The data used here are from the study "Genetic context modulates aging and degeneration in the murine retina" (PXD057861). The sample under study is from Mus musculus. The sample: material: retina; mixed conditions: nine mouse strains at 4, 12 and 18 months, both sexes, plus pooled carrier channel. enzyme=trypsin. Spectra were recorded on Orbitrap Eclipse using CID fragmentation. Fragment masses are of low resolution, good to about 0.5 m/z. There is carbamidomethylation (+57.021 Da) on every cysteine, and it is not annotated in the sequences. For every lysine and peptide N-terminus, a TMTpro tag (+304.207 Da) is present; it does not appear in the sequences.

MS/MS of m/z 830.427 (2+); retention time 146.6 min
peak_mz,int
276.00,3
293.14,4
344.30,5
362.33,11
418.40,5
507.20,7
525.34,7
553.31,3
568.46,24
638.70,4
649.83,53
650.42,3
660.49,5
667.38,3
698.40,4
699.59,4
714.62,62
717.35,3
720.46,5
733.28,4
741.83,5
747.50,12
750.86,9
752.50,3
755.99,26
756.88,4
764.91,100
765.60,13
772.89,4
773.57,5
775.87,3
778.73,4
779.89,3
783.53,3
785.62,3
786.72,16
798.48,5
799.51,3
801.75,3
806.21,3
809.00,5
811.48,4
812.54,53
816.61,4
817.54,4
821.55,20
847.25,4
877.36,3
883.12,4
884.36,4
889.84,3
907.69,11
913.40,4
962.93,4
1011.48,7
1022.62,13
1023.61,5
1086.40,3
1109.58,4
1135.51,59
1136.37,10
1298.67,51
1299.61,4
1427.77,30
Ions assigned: 362.33 y3 | 525.34 y4 | 913.40 y7 | 418.40 b1 | 747.50 b4 | 907.69 b5 | 1022.62 b6 | 1135.51 b7 | 1298.67 b8 | 1427.77 b9 | 344.30 y3-H2O | 1109.58 y9-H2O | 821.55 parent-H2O²⁺ | 1023.61 b6 iso1 | 1136.37 b7 iso1 | 1299.61 b8 iso1
Suggested sequence: LDTLCDLYETL
Probability: 0.99
Close rivals: n/a
Mods: only the fixed ones; Molecular formula: C67[13C]7H119N13[15N]2O25S; Calculated monoisotopic mass: 1658.8398 Da; Explained intensity: 33%; Bonds covered: 7 of 10; Measured neutral mass: 1658.839 Da; Peptide ends: one end was not made by the enzyme